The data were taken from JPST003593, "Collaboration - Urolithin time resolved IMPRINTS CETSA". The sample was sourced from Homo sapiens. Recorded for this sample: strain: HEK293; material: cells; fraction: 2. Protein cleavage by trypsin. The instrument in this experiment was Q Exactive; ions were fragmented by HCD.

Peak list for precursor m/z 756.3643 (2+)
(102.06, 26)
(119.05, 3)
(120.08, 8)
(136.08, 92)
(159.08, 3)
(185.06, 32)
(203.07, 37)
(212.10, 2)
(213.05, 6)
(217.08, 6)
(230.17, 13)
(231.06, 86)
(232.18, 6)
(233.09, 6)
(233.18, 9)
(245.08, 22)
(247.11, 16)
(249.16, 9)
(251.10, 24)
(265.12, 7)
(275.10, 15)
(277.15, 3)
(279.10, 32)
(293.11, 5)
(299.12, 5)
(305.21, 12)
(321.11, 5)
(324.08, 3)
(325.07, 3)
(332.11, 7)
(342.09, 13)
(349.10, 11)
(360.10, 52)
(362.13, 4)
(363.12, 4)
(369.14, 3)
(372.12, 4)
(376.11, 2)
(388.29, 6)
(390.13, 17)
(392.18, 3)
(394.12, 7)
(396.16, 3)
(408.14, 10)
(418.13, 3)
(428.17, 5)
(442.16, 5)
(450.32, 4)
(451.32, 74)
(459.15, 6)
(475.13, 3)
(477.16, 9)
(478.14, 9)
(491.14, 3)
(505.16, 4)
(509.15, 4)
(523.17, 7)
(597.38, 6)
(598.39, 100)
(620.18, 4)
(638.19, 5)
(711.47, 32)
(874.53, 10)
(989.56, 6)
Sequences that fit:
- DDEYDYLFK[TMTpro] (99%)
Molecular formula: C64[13C]7H99N11[15N]2O23
Monoisotopic mass: 1510.7152 Da
Error: -0.8 ppm
Intensity explained: 79%
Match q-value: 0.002
Stretches of unproven order: none
Matched peaks:
(102.06, 26) E immonium
(119.05, 3) ?
(120.08, 8) F immonium
(136.08, 92) Y immonium
(159.08, 3) ?
(185.06, 32) ?
(203.07, 37) a2
(212.10, 2) ?
(213.05, 6) b2-H2O
(217.08, 6) int DE-CO
(230.17, 13) ?
(231.06, 86) b2
(232.18, 6) ?
(233.09, 6) ?
(233.18, 9) ?
(245.08, 22) int DE
(247.11, 16) ?
(249.16, 9) int YL-CO
(251.10, 24) int YD-CO
(265.12, 7) int EY-CO
(275.10, 15) int EY-H2O
(277.15, 3) int YL
(279.10, 32) int YD
(293.11, 5) int EY
(299.12, 5) ?
(305.21, 12) cleaved tag
(321.11, 5) ?
(324.08, 3) ?
(325.07, 3) ?
(332.11, 7) a3
(342.09, 13) b3-H2O
(349.10, 11) ?
(360.10, 52) b3
(362.13, 4) ?
(363.12, 4) ?
(369.14, 3) ?
(372.12, 4) ?
(376.11, 2) ?
(388.29, 6) ?
(390.13, 17) int DEY-H2O
(392.18, 3) int DYL
(394.12, 7) ?
(396.16, 3) ?
(408.14, 10) int DEY
(418.13, 3) ?
(428.17, 5) ?
(442.16, 5) int YDY
(450.32, 4) ?
(451.32, 74) y1
(459.15, 6) ?
(475.13, 3) ?
(477.16, 9) ?
(478.14, 9) ?
(491.14, 3) ?
(505.16, 4) b4-H2O
(509.15, 4) ?
(523.17, 7) b4
(597.38, 6) ?
(598.39, 100) y2
(620.18, 4) b5-H2O
(638.19, 5) b5
(711.47, 32) y3
(874.53, 10) y4
(989.56, 6) y5